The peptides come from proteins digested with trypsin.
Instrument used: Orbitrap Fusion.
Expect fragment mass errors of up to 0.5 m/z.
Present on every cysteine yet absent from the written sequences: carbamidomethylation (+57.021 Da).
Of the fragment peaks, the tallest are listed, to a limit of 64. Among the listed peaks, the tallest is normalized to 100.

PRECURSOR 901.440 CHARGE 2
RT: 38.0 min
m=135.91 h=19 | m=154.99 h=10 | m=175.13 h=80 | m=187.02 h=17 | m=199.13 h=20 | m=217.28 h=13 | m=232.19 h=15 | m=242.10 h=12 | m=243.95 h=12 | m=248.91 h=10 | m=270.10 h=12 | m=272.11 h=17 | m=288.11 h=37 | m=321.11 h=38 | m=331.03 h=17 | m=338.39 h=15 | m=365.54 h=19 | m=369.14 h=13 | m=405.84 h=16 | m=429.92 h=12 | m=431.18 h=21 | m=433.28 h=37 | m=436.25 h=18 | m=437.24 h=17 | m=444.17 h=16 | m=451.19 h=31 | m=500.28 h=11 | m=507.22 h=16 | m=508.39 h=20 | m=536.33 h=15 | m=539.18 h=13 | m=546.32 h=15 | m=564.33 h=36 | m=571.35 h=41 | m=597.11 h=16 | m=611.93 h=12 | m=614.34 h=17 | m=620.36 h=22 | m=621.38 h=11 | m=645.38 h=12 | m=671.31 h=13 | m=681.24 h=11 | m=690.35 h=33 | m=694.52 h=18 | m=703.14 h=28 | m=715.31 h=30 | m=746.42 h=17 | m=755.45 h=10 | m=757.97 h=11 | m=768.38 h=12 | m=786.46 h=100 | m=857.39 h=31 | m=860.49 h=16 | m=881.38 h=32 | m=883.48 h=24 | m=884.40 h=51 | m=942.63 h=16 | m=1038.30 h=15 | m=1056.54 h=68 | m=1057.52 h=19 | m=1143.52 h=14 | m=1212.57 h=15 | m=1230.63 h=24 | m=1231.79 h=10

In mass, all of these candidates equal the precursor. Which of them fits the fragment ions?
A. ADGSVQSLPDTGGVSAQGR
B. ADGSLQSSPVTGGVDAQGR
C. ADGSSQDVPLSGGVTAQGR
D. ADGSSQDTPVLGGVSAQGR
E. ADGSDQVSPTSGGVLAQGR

Chosen: B (ADGSLQSSPVTGGVDAQGR).

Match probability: 0.99
Fragment annotation: 175.13 -> y1; 1056.54 -> y11; 1230.63 -> y13; 431.18 -> y4; 1057.52 -> y11 isotope; 331.03 -> b4; 187.02 -> b2; 746.42 -> b8; 860.49 -> y9; 444.17 -> b5; 546.32 -> y5; 232.19 -> y2; 1212.57 -> y13-H2O; 1143.52 -> y12; 243.95 -> b3; 645.38 -> y6; 1231.79 -> y13 isotope